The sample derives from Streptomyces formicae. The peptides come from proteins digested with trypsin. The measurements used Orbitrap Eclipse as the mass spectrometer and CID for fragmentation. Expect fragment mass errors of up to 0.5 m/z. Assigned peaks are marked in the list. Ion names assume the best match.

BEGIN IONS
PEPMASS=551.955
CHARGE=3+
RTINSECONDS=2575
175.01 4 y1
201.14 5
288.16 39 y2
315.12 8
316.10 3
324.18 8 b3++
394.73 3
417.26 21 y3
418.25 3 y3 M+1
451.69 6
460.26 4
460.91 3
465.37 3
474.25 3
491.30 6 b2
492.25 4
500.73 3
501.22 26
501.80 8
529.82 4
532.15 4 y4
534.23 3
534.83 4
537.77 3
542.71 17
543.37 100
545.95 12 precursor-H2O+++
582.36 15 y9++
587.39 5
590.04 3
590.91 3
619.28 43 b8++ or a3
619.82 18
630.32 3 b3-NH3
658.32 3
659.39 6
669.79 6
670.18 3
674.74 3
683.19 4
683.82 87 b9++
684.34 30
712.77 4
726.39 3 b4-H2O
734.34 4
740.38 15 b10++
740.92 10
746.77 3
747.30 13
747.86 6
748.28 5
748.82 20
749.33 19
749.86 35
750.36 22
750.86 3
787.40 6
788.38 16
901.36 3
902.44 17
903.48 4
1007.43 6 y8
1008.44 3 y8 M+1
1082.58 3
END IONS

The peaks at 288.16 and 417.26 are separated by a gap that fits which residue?
Observed 129.10, residue mass 129.04, matched to glutamate (E).

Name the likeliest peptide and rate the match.
(tmtpro)-ADRPSYQDELR [very strong]

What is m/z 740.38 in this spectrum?
The peak at m/z 740.38 is b10++: the first 10 residues (ADRPSYQDEL), charge 2+.

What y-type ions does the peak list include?
y1, y2, y3, y4, y8 and y9.

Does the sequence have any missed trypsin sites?
There are none.

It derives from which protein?
DUF8083 domain-containing protein (KY5_3883c, A0A291QB16), residues 39 to 49.